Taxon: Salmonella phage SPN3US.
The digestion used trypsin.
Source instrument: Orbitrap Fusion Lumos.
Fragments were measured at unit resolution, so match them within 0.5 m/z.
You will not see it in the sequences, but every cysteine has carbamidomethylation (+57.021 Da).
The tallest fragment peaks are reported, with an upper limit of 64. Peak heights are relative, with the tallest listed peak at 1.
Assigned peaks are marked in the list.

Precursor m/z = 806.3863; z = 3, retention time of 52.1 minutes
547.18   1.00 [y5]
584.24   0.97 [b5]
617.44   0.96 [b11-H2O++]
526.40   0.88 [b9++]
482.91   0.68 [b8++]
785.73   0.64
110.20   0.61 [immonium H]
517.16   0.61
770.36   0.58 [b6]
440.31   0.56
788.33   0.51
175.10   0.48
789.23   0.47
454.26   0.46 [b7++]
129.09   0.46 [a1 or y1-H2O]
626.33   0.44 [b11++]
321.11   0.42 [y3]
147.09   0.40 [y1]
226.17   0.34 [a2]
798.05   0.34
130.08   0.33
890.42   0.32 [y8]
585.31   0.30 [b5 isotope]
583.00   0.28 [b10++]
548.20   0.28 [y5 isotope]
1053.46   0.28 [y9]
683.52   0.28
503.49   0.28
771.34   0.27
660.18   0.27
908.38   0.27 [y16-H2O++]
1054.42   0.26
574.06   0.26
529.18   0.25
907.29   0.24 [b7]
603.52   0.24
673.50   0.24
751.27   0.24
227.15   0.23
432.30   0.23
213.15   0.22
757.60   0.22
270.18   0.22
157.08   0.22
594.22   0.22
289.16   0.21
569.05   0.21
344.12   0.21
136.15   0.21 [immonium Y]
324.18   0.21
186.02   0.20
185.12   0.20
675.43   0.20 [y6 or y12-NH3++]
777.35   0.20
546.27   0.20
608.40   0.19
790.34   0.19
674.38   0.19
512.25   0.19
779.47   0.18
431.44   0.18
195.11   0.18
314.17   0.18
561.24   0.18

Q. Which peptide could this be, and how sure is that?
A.
- RPTNDWHGSLSLYTNQPESSK [confident]

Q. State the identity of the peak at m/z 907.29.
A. The signal at m/z 907.29 is annotated b7: the first 7 residues (RPTNDWH), charge 1+.